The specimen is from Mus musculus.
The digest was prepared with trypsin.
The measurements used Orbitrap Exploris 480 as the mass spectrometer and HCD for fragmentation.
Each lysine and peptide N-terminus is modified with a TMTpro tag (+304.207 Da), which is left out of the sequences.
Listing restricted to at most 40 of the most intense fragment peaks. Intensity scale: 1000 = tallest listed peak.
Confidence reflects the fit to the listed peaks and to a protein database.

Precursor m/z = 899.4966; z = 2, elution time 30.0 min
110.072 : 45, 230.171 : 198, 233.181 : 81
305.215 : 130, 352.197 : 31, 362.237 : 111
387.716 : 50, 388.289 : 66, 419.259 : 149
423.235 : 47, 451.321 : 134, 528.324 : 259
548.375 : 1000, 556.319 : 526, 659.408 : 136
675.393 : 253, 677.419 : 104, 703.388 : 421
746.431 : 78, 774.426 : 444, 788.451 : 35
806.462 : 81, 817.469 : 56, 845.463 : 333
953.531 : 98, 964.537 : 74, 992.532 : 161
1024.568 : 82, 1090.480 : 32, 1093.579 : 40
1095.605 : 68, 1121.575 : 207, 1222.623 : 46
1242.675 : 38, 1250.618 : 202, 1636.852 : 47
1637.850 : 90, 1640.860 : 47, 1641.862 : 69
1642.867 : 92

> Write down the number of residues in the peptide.
It has 11 residues.

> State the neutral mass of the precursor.
The m/z less the proton mass (1.00728), all multiplied by 2, is 1796.979 Da.

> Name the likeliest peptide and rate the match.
{"GGHFAAFEEPK": "99%"}

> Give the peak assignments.
110.07 imm H; 305.22 whole tag; 362.24 b1; 387.72 b5^2; 419.26 b2; 423.24 b6^2; 451.32 y1; 528.32 a3; 548.38 y2; 556.32 b3; 659.41 y3-H2O; 675.39 a4; 677.42 y3; 703.39 b4; 746.43 a5; 774.43 b5; 788.45 y4-H2O; 806.46 y4; 817.47 a6; 845.46 b6; 953.53 y5; 964.54 a7; 992.53 b7; 1024.57 y6; 1093.58 a8; 1095.61 y7; 1121.58 b8; 1222.62 a9; 1242.68 y8; 1250.62 b9

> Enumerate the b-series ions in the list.
b1, b2, b3, b4, b5, b6, b7, b8 and b9.